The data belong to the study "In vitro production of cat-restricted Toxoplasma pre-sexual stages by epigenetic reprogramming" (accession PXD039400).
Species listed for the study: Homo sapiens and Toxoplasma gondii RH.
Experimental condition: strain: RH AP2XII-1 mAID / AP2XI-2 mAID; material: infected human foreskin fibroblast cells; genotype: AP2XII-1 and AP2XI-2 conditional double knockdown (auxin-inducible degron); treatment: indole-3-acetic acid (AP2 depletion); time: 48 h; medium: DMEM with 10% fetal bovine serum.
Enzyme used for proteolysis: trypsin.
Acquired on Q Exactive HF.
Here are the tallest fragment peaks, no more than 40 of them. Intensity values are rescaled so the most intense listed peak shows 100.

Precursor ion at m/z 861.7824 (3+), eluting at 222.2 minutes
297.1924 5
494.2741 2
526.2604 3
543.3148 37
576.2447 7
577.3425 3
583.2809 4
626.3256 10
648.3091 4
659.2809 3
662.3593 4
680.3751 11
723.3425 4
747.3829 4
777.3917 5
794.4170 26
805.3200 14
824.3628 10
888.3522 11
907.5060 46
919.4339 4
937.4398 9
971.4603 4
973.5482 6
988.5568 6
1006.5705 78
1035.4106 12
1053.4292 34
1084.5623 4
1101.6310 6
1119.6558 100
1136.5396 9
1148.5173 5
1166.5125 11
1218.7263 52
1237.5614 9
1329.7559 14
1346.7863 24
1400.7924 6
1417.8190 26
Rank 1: NDPAKGC[+47.9847]ATFLAQVIVLNHPGEIK
Probability: 0.85
Other candidates: anything else (confidence 0.15)
PTMs: trioxidation on C7 | Molecular formula: C113H183N31O36S | Explained intensity: 88% | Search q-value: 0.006 | Protein: Elongation factor 1-alpha (BN1205_013060, A0A0F7US18) | Location: 317-340 | Measured neutral mass: 2582.325 Da | Residues whose order the peaks leave open: N1-K5, C7-A8, T9-F10, P20-K24
Identified fragments: 1119.6558 [y10], 1006.5705 [y9], 1218.7263 [y11], 907.5060 [y8], 543.3148 [y5], 1053.4292 [b10], 794.4170 [y7], 1417.8190 [y13], 1346.7863 [y12], 1329.7559 [y12-17], 805.3200 [b8], 1035.4106 [b10-18], 680.3751 [y6], 888.3522 [b9-18], 1166.5125 [b11], 1237.5614 [b12], 576.2447 [internal PAKGC[+47.9847]A], 1101.6310 [y10-18], 1400.7924 [y13-17], 988.5568 [y9-18], 777.3917 [y7-17], 297.1924 [internal PAK], 1148.5173 [b11-18], 662.3593 [y6-18], 583.2809 [b6], 526.2604 [b5]